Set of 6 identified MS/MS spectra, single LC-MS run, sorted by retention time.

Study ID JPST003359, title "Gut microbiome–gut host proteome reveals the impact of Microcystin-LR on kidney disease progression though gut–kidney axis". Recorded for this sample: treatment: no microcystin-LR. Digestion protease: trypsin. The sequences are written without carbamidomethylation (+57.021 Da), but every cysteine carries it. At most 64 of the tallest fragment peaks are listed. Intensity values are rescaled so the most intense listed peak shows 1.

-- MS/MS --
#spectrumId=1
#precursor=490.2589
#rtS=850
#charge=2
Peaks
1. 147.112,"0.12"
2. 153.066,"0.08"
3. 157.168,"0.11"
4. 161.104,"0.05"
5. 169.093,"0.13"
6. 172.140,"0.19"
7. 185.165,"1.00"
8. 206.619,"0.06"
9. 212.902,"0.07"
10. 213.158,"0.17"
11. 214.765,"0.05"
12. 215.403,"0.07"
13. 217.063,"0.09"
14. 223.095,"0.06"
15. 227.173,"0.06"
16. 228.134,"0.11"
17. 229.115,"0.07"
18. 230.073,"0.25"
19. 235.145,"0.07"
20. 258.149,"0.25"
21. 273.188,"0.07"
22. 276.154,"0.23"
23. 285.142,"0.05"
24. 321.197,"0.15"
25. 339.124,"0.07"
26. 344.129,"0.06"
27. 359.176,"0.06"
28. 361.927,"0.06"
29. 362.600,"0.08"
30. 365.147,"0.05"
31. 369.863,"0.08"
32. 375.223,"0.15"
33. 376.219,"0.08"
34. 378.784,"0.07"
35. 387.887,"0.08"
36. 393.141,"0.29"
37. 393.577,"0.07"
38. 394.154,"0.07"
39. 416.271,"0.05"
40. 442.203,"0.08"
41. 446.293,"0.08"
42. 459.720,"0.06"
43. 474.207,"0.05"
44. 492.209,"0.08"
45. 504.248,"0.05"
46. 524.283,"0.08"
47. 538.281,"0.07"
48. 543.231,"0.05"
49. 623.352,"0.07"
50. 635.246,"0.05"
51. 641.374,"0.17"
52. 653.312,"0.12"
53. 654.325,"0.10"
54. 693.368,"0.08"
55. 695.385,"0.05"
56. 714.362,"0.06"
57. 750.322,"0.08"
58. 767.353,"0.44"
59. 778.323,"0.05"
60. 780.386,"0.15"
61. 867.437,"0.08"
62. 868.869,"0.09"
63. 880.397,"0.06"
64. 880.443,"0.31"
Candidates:
1) VINDYVEK	0.99
Elemental formula: C44H70N10O15
Calculated mass: 978.5022 Da
Residues the ladder does not order: none
Fragment annotation: 185.165 a2; 767.353 y6; 880.443 y7; 393.141 internal NDY; 276.154 y2; 213.158 b2; 375.223 y3; 147.112 y1; 653.312 y5; 750.322 y6-NH3; 492.209 internal NDYV; 538.281 y4

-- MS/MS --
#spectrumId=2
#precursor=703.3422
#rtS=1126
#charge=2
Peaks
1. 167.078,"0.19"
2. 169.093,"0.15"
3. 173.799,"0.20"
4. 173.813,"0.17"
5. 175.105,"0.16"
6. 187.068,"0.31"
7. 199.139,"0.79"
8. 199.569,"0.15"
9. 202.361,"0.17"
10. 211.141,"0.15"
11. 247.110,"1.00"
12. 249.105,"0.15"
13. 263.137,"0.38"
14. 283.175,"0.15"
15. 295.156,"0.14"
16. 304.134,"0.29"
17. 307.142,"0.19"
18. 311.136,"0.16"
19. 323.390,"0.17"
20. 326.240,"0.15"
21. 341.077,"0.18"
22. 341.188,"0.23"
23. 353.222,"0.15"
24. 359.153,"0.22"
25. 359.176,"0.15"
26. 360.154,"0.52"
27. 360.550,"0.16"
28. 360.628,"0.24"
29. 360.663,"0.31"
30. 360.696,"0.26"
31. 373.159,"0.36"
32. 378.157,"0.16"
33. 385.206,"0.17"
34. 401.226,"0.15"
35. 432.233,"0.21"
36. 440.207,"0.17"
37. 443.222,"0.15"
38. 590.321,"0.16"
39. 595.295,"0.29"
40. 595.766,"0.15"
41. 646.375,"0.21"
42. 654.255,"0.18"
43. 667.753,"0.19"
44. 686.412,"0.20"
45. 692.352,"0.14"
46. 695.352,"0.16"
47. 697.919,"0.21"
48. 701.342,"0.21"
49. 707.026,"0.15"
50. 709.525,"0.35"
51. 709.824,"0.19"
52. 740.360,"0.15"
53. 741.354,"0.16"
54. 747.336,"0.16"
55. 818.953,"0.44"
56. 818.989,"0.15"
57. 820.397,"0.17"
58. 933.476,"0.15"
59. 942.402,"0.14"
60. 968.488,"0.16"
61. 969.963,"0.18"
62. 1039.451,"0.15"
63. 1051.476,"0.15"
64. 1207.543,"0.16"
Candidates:
1) VVCNIEDGLVCK	0.90
Elemental formula: C58H100N16O20S2
Calculated mass: 1404.6741 Da
Residues the ladder does not order: E6-V10, C11-K12
Fragment annotation: 307.142 y2; 820.397 y7; 1207.543 y10; 933.476 y8; 595.766 y10-NH3++; 359.176 b3

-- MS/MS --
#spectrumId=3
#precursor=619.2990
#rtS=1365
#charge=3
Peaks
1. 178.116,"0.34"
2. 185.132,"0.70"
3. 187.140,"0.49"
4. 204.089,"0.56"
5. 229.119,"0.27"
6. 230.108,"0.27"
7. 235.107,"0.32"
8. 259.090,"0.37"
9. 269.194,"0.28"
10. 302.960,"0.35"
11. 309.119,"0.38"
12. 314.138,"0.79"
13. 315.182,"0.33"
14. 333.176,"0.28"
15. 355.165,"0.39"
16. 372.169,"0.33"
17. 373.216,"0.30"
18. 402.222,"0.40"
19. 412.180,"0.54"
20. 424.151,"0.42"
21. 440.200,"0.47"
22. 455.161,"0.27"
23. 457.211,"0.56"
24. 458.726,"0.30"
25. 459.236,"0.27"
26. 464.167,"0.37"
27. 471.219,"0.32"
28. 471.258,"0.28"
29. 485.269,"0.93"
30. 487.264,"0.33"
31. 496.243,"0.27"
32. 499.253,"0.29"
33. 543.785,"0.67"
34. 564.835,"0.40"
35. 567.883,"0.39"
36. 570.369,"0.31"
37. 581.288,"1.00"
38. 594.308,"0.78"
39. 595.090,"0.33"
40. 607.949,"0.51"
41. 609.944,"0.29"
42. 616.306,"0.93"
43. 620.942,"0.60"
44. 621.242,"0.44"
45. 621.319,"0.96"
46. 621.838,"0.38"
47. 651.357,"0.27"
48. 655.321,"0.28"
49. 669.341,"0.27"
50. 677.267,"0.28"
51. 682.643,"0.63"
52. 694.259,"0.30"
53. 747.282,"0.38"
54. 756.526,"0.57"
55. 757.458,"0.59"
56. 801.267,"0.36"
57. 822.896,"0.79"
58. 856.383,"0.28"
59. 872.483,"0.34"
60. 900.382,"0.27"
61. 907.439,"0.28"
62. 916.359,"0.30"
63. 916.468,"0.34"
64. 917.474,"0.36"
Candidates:
1) NPNDDLTAVDGKPEGWK	0.90
Elemental formula: C80H122N22O29
Calculated mass: 1854.8748 Da
Residues the ladder does not order: N3-L6, A8-V9, D10-K12, P13-K17
Fragment annotation: 581.288 y16+++; 616.306 y5; 822.896 y15++; 594.308 y11++; 543.785 y10++; 424.151 b4-NH3; 309.119 b3-NH3; 917.474 y8 M+1; 916.468 y8; 315.182 y2-H2O; 458.726 y8++; 499.253 y9-H2O++

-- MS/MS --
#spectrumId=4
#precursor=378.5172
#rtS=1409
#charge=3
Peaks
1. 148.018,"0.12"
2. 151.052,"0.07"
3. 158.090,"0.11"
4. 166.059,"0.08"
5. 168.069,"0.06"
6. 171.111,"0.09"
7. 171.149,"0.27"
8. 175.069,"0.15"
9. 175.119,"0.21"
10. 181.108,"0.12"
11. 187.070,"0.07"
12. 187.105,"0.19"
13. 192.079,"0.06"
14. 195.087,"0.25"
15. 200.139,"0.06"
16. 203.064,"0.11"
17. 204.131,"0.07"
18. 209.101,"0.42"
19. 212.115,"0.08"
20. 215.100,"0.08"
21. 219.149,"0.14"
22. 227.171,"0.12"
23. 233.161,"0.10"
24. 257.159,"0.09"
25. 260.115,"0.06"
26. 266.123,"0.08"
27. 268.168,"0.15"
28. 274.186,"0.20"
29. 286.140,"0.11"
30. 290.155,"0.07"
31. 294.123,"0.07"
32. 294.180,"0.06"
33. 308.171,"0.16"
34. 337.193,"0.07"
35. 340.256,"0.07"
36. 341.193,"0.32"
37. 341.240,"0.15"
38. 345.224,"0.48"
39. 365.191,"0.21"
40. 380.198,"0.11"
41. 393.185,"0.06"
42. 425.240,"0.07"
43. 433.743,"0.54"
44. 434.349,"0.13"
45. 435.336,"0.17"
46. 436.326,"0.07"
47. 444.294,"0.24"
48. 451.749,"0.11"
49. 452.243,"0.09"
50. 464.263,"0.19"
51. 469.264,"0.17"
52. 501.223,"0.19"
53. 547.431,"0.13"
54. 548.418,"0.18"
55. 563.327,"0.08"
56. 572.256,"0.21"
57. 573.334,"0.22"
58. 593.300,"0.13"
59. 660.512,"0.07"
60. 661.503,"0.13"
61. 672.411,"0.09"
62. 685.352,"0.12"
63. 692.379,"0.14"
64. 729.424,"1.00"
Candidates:
1) SDVFLACHGK	0.90
Elemental formula: C49H76N14O15S
Calculated mass: 1132.5335 Da
Residues the ladder does not order: S1-D2, V3-F4, G9-K10
Fragment annotation: 341.193 y3; 572.256 y5; 501.223 y4; 187.105 y2-NH3; 175.069 a2; 685.352 y6; 203.064 b2; 204.131 y2

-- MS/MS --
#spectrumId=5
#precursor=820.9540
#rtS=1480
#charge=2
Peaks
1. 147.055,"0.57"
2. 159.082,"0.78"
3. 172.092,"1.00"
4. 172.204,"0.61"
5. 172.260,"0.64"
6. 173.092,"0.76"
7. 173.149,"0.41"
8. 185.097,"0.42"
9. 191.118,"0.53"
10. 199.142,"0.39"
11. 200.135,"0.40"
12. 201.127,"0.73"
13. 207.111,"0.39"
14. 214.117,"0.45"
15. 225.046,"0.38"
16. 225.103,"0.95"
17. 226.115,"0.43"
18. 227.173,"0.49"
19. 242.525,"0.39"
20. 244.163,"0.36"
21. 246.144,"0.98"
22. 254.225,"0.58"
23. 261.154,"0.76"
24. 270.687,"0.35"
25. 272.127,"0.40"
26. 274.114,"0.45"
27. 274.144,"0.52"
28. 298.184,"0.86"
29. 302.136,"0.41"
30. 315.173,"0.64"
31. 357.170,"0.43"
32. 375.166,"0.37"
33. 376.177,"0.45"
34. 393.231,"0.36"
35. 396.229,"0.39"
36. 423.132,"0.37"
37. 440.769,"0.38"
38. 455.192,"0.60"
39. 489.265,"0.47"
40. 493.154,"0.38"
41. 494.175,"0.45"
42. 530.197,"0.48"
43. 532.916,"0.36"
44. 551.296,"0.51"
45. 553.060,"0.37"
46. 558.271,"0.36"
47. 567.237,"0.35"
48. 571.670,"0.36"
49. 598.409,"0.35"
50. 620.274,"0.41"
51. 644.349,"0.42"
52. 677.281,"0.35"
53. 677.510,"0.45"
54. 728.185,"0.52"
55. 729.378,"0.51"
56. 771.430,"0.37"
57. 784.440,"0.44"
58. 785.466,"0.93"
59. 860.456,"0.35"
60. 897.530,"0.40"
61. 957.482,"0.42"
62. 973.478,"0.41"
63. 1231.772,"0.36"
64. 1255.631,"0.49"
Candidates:
1) VNGVDMKLPVVLDGGK	0.90
Elemental formula: C72H125N19O22S
Calculated mass: 1639.8967 Da
Residues the ladder does not order: G3-K7, P9-V11, G14-K16
Fragment annotation: 261.154 y3; 489.265 y5; 376.177 y4; 214.117 b2; 784.440 y8; 897.530 y9; 771.430 y15++

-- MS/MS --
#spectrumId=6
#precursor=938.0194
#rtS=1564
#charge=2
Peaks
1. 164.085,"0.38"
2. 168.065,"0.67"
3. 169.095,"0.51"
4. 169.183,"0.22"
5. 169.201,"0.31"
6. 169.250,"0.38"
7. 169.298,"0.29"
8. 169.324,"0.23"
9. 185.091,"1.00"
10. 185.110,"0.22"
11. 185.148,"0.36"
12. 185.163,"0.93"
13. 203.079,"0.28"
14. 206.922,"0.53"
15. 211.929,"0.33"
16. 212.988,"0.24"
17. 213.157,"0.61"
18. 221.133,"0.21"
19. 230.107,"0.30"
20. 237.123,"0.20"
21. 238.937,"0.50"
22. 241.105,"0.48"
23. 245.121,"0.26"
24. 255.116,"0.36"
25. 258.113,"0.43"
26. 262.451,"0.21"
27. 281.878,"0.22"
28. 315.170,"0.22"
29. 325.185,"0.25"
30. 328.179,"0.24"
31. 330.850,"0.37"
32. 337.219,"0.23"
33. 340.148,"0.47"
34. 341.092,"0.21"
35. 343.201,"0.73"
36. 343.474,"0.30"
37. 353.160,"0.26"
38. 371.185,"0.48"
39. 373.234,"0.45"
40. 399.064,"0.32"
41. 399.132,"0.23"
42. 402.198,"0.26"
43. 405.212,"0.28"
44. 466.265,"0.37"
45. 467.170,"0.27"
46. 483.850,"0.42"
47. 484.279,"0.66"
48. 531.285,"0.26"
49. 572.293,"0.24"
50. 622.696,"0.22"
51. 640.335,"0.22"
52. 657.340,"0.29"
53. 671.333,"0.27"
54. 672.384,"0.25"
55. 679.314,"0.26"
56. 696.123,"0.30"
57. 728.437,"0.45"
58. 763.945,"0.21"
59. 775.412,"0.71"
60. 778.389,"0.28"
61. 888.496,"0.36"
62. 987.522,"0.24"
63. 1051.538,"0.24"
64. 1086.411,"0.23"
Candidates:
1) VLVDGVLQYLPFQAAGGK	0.90
Elemental formula: C88H139N21O24
Calculated mass: 1874.0302 Da
Residues the ladder does not order: V1-L2, V3-G5, V6-Q8, P11-F12, Q13-K18
Fragment annotation: 185.163 a2; 775.412 y8; 484.279 b5; 213.157 b2; 466.265 b5-H2O; 888.496 y9; 531.285 y6; 1051.538 y10; 315.170 y4-NH3